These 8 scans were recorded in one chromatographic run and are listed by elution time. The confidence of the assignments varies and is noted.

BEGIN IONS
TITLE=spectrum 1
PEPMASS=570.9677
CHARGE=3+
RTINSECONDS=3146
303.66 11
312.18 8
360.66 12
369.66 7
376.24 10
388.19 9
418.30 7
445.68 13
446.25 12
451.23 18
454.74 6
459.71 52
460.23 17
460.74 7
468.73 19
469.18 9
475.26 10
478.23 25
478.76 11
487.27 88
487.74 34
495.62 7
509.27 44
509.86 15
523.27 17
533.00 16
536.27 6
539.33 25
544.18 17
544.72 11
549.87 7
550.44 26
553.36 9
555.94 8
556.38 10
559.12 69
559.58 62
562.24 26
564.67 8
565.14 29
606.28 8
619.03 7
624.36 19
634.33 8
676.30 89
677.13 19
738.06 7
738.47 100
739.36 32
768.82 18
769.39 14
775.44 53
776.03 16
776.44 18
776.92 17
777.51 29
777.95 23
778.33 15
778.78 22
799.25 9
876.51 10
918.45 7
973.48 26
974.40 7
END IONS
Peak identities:
y2 +HR	312.18
y3 +Y	475.26
y4 +S	562.24
y5 +N	676.30
y6 +V	775.44
y6^2	388.19
y7 +T	876.51
y8 +P	973.48
y8^2	487.27
y9^2 +N	544.72
b1 +(+304.21)-A	376.24
b2 +F	523.27
b3 +T	624.36
b4 +N	738.47
b4^2	369.66
b5^2 +P	418.30
b6^2 +T	468.73
b9^2 +VNS	619.03
b11^2 +YH	768.82
b6-18	918.45
b6-18^2	459.71
b7-18^2	509.27
precursor-18^3	565.14
y5 M+1	677.13
b4 M+1	739.36
y8 M+1	974.40
Top hit: (+304.21)-AFTNPTVNSYHR [0.99]
Formula: C70[13C]7H116N20[15N]2O22
Observed mass: 1709.881 Da
Cleavage: one end was not made by the enzyme
Order taken from the database: none

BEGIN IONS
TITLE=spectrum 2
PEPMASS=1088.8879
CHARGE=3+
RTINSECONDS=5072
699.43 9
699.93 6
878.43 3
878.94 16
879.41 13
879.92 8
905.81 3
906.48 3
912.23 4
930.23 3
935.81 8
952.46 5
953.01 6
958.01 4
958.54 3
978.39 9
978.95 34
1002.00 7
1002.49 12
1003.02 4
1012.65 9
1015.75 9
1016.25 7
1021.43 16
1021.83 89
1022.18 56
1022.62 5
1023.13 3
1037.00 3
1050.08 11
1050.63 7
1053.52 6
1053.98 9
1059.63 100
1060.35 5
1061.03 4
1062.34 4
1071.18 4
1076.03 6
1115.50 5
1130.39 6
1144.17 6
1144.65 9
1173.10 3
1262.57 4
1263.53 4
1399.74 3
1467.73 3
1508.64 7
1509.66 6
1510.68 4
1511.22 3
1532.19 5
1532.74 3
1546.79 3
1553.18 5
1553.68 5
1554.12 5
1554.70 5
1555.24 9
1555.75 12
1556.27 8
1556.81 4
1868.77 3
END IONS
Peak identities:
y11	978.39
y12 +H	1115.50
y13 +F	1262.57
y15 +FV	1508.64
b8^2	699.43
b11^2 +PFD	878.94
b12^2 +F	952.46
b13^2 +V	1002.49
b15^2 +FH	1144.17
b23^3	978.95
b24^3 +E	1021.83
b25^3 +I	1059.63
b24-18^3	1015.75
y13 M+1	1263.53
y15 M+1	1509.66
Top hit: (+304.21)-YGK(+304.21)PAGSQPFDFVFHGGSGSTAEEIA [0.90]
Formula: C136[13C]14H220N32[15N]4O45
Source protein: Fructose-bisphosphate aldolase (KY5_4254, A0A291QCC4)
Observed mass: 3263.642 Da
Cleavage: one end was not made by the enzyme
Order taken from the database: Y1-Q8, P9-D11, G16-E23

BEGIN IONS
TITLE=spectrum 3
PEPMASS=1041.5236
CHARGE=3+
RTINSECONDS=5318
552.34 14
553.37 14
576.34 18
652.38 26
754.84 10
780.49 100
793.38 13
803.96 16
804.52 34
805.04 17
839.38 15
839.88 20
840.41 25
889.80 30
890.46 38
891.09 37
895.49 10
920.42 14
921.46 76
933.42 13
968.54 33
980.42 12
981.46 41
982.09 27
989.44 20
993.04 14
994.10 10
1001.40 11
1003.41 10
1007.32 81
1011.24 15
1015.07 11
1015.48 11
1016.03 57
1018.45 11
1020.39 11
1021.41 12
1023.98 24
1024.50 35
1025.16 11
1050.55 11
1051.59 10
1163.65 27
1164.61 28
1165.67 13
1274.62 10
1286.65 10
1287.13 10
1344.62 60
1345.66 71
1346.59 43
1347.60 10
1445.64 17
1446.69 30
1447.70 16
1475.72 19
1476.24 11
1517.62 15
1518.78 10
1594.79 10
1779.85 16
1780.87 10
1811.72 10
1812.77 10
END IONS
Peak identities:
y5	576.34
y7 +EV	804.52
y12	1344.62
y13 +T	1445.64
y19^2	980.42
b4	793.38
b6 +WA	1050.55
b7 +I	1163.65
b13^2	839.88
b14^2 +T	890.46
b21^2	1274.62
y9 or b16^2	1003.41
Top hit: (+304.21)-YEPVWAIGTGEVATPEDAQEVC(+57.02)GAIR [0.90]
Formula: C131[13C]7H213N33[15N]2O45S
Source protein: Triosephosphate isomerase (tpiA, A0A291Q5X7)
Observed mass: 3121.549 Da
Cleavage: one end was not made by the enzyme
Order taken from the database: Y1-V4, W5-A6, G8-A13, P15-Q19, E20-V21, C22-R26

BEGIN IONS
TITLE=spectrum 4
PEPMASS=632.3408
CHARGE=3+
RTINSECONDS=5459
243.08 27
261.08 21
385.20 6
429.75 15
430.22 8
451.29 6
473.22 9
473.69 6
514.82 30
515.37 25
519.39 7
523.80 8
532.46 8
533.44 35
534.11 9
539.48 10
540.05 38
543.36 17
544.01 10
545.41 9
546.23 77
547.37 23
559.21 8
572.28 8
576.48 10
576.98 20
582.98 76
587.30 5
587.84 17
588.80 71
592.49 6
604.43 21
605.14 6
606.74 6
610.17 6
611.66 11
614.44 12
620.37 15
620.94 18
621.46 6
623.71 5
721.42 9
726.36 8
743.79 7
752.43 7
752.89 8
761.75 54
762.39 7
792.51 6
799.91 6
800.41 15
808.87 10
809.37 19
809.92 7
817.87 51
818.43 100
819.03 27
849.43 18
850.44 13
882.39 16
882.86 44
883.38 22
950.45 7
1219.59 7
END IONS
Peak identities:
y2 +EL	261.08
y6	721.42
y7 +A	792.51
y8 +G	849.43
y9 +T	950.45
b3 +(+304.21)-AAV	546.23
b8^2	473.22
b9^2 +T	523.80
b11^2 +GA	587.84
b13^2 +FE	726.36
b14^2 +A	761.75
b15^2 +I	818.43
b16^2 +E	882.86
y2-18	243.08
b9-18^2	514.82
b10-18^2	543.36
b14-18^2	752.43
b15-18^2	808.87
b3 M+1	547.37
Top hit: (+304.21)-AAVPSGASTGAFEAIEL [0.90]
Formula: C78[13C]7H136N18[15N]2O28
Source protein: Enolase (eno, A0ABY3WSE9)
Observed mass: 1894.001 Da
Cleavage: one end was not made by the enzyme
Order taken from the database: A1-V3, P4-S8, F12-E13

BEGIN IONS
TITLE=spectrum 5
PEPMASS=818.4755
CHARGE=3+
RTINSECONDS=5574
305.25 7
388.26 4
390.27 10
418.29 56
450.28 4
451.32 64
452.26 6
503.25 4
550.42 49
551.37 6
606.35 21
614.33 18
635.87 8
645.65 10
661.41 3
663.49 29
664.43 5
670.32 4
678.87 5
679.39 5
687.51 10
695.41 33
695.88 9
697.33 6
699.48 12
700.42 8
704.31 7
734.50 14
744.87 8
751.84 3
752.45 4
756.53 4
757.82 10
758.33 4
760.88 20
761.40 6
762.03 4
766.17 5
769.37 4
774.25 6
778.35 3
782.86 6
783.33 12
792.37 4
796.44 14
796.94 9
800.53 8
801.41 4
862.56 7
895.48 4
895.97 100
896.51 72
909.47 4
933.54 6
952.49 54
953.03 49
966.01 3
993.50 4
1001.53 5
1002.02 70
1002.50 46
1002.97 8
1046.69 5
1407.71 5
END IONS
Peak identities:
y1 +K(+304.21)	451.32
y2 +V	550.42
y3 +L	663.49
y4 +A	734.50
y5 +Q	862.56
y6 +A	933.54
y7 +L	1046.69
b4	661.41
b12	1407.71
b12^2	704.31
b14^2 +LA	796.44
b16^2 +QA	895.97
b17^2 +L	952.49
b18^2 +V	1002.02
b5-18	758.33
b12-18^2	695.41
y3-18 or b11-18^2	645.65
b13^2 or y12^2	760.88
y1 M+1	452.26
y2 M+1	551.37
y3 M+1	664.43
Top hit: (+304.21)-DIAGDGTTTATVLAQALVK(+304.21) [0.99]
Formula: C95[13C]14H187N23[15N]4O35
Source protein: Chaperonin GroEL (groEL, A0A291QDT9)
Observed mass: 2452.405 Da
Cleavage: one end was not made by the enzyme
Order taken from the database: D1-G4, D5-V12

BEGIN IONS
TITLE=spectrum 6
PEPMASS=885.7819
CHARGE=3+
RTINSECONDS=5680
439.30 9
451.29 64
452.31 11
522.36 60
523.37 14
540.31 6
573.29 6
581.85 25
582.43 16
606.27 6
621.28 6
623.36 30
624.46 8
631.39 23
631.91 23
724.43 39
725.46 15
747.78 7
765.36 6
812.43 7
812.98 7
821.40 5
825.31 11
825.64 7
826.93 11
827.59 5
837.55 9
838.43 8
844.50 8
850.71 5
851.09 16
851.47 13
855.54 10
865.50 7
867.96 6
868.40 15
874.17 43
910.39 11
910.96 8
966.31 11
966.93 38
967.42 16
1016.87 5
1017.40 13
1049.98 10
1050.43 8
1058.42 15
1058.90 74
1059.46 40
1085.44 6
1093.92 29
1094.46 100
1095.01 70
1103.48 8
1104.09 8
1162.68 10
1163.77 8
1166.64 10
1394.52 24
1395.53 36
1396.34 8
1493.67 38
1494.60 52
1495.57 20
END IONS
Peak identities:
y1 +K(+304.21)	451.29
y2 +A	522.36
y3 +T	623.36
y4 +T	724.43
y5 +I	837.55
y8 +PDL	1162.68
y8^2	581.85
y9^2 +V	631.39
b12	1394.52
b13 +V	1493.67
b13^2	747.78
b16^2 +PDL	910.39
b17^2 +I	966.93
b18^2 +T	1017.40
b20^2 +TA	1103.48
y3-17	606.27
b15-18^2	844.50
b19-18^2	1058.42
b20-18^2	1093.92
y1 M+1	452.31
y2 M+1	523.37
y3 M+1	624.46
y4 M+1	725.46
y8 M+1	1163.77
Top hit: TGQWFAC(+57.02)EDEGIVPDLITTAK(+304.21) [0.99]
Formula: C112[13C]7H184N26[15N]2O38S
Observed mass: 2654.324 Da
Order taken from the database: T1-I12, P14-L16

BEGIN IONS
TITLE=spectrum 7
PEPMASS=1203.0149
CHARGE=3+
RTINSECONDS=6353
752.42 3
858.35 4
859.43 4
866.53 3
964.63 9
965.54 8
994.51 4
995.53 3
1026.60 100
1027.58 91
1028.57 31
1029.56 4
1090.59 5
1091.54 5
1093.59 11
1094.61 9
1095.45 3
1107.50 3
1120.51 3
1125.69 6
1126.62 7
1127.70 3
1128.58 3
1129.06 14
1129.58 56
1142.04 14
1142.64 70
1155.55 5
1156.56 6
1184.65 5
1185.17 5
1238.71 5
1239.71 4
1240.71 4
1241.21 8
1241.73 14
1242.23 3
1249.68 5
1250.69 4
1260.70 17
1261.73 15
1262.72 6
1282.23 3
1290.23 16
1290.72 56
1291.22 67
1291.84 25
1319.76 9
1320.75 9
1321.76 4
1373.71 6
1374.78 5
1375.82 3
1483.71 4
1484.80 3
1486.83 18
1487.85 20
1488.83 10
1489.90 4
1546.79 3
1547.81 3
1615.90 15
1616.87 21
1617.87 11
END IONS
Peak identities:
y10	1026.60
y12 +LV	1238.71
b8	1090.59
b10 +AV	1260.70
b11 +L	1373.71
b12 +I	1486.83
b13 +E	1615.90
b23^2	1290.72
y13-18	1319.76
y13-17	1320.75
y12 M+1	1239.71
b10 M+1	1261.73
y13-17 M+1	1321.76
b11 M+1	1374.78
b12 M+1	1487.85
Top hit: (+304.21)-AAITDNTVAVLIEPIQGEAGVLVPPPGYLAGVR isolated at M+2 [0.70]; or (+304.21)-AAITDN(+0.98)TVAVLIEPIQGEAGVLVPPPGYLAGVR isolated at M+1 [0.15]
Deamidation and a 13C precursor both add about 1 Da.
Source protein: ornithine aminotransferase (KY5_4935c, A0A291QES3)
Observed mass: 3606.023 Da (M+2 peak)

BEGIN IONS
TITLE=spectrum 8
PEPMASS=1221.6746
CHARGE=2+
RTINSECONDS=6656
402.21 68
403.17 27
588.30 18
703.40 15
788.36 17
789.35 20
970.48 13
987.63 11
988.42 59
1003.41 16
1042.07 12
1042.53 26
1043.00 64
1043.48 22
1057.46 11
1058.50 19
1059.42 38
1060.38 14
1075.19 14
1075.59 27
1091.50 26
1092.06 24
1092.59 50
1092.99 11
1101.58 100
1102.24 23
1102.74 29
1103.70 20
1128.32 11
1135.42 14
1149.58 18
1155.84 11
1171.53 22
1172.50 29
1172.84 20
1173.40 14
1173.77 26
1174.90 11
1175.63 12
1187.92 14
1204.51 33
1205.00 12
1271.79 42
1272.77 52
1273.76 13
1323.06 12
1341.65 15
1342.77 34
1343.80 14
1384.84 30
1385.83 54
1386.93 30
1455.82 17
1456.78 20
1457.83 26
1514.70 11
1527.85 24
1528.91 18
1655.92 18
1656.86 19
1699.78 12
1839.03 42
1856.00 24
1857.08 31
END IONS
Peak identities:
y4	402.21
y6 +GE	588.30
y8 +SI	788.36
y10 +AQ	987.63
y11 +A	1058.50
y12 +I	1171.53
y14 +GI	1341.65
b8	1101.58
b10 +GI	1271.79
b11 +I	1384.84
b12 +A	1455.82
y10-17	970.48
Top hit: (+304.21)-LVDIGEAVGIIAAQSIGEPGTQ [0.75]
Observed mass: 2441.335 Da

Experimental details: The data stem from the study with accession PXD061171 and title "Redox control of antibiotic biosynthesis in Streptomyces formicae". The material is from Streptomyces formicae. The protease used was trypsin. Spectra were acquired by CID fragmentation; the instrument was Orbitrap Eclipse. MS2 resolution: low (0.5 m/z tolerance).